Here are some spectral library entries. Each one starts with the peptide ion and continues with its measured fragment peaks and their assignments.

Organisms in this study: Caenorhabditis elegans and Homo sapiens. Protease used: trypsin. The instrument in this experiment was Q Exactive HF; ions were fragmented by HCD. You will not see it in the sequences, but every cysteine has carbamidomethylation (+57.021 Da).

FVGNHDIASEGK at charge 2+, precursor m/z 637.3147
102.06	218 (imm. E)
110.07	376 (imm. H)
120.08	922 (imm. F)
129.10	910 (y1-H2O)
130.09	479 (y1-NH3)
133.04	824
136.08	518
147.11	1000 (y1)
152.07	304
175.12	217
184.07	200
186.12	247 (y2-H2O)
204.13	913 (y2)
219.15	995 (a2)
230.06	516
235.14	250
247.14	243 (b2)
258.05	320
275.08	558
294.11	207
310.18	677
315.17	166 (y3-H2O)
344.14	375
387.10	205
404.12	470
420.21	195 (y4)
424.16	182 (int(GNHD))
425.21	187
428.71	211 (y8++)
491.25	229 (y5)
505.73	161 (y10-NH3++)
514.24	276 (y10++)
563.78	288 (y11++)
610.28	401
693.32	291
719.36	216 (y7)
729.39	222
757.32	257
806.41	212
1027.48	269 (y10)
Confidence: 99%

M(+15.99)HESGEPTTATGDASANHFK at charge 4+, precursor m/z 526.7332
145.10	277
147.11	892 (y1)
156.11	157
159.08	176
171.11	275
173.09	298
175.12	170
180.10	673
181.10	152
185.09	209
187.11	142
199.11	156
204.13	162
207.11	1000
211.14	137
221.10	344 (b2-CH4SO)
235.11	485
244.10	188
244.17	262
256.17	233
260.20	159
274.10	231 (int(ESG))
285.10	331 (b2)
294.18	207 (y2)
352.18	160 (y6++)
414.14	291 (b3)
431.24	215 (y3)
508.23	453
524.25	227 (y10++)
545.29	244 (y4)
616.33	309 (y5)
623.24	199 (b6-CH4SO)
687.24	733 (b6)
703.35	372 (y6)
718.34	487
774.38	201 (y7)
791.38	426
817.41	389
946.43	234 (y9)
1047.48	161 (y10)
Confidence: 99%

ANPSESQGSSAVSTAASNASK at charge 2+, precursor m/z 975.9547
136.06	374
147.11	289 (y1)
175.12	588
185.09	269 (int(PS))
186.09	305 (b2)
204.09	228
210.06	495
234.15	206 (y2)
258.15	212 (int(SAV))
296.12	775 (int(PSE-H2O))
314.13	469 (int(PSE))
343.16	221
343.21	257
374.12	189
401.17	502 (int(PSES))
472.33	215
475.49	207
481.21	327 (b5-H2O)
506.26	379 (y5)
577.30	466 (y6)
587.35	446
648.33	408 (y7)
732.38	234
749.38	400 (y8)
831.42	260
836.41	1000 (y9)
883.42	593 (y19++)
912.53	403
935.48	369 (y10)
957.48	606
1006.51	269 (y11)
1093.55	408 (y12)
1180.03	217
1237.61	757 (y14)
1238.60	304
1418.72	240
1452.70	460 (y16)
1650.78	235 (y18-H2O)
1927.47	221
1964.81	248
Confidence: 99%

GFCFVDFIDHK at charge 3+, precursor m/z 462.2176
110.07	146 (imm. H)
120.08	1000 (imm. F)
129.10	42 (y1-H2O)
130.09	24 (y1-NH3)
133.04	239 (imm. C(cam))
147.11	37 (y1)
156.08	50
161.04	21
165.10	27
177.10	650 (a2)
189.10	34
205.10	66 (b2)
215.10	21 (int(VD))
217.10	42
219.15	106 (int(FV-CO))
225.10	29 (int(DH-CO))
235.08	26
235.11	23
247.14	23 (int(FV))
253.09	95 (int(DH))
263.08	56
266.16	118 (y2-H2O)
271.10	25
274.12	32
280.11	442 (int(FC-CO))
284.17	255 (y2)
308.11	145 (int(FC))
362.17	31 (int(FVD))
365.13	57 (b3)
366.18	27 (int(IDH))
381.19	41 (y3-H2O)
399.20	103 (y3)
407.17	36 (int(CFV))
512.28	44 (y4)
522.20	21 (int(CFVD))
628.27	21
659.35	58 (y5)
756.37	31 (y6-H2O)
774.38	102 (y6)
873.45	61 (y7)
Confidence: 99%